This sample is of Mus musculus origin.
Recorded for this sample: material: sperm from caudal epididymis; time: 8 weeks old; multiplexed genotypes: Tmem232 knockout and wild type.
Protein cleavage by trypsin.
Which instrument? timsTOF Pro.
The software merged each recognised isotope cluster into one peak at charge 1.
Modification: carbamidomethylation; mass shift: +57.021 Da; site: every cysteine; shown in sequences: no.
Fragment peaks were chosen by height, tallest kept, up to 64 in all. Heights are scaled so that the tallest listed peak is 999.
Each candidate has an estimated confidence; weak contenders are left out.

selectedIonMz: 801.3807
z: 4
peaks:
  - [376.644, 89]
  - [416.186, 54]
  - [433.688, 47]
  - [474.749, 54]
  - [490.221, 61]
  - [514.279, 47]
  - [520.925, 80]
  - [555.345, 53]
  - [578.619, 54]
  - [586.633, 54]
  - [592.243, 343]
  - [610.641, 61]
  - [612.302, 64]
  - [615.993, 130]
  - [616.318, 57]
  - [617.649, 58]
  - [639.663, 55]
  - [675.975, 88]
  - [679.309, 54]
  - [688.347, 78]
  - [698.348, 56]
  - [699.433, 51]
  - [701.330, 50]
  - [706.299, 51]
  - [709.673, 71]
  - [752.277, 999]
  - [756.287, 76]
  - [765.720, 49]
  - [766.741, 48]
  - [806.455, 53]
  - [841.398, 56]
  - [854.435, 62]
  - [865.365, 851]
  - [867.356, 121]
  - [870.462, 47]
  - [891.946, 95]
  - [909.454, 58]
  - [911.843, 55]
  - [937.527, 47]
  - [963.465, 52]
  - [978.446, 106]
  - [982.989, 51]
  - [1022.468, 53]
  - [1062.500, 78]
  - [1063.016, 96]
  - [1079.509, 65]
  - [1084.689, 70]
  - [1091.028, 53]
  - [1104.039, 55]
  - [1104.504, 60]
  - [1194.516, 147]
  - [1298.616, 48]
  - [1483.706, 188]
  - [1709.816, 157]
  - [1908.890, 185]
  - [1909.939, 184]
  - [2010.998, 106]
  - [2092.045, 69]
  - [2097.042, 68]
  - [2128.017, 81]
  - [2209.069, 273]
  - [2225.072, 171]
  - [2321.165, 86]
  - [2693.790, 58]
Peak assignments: 592.243 (y4), 752.277 (y5 +C), 376.644 (y5^2+), 865.365 (y6 +L), 978.446 (y7 +I), 1079.509 (y8 +T), 1194.516 (y9 +D), 1709.816 (b15), 1909.939 (b17 +AE), 1062.500 (b19^2+ +VD), 2225.072 (b20 +T), 1104.039 (b20-H2O^2+), 1104.504 (b20-NH3^2+), 2321.165 (b21-NH3)
Matches:
  M[Oxidation]GIDLVHDEAEKELLAEVDTILCCQER	90%
Modified residues: oxidation on M1 | Precursor error: -1.7 ppm | Taxon: Mus musculus | Precursor neutral mass: 3201.494 Da | Residues the ladder does not order: M1-L15, A16-E17, C24-R27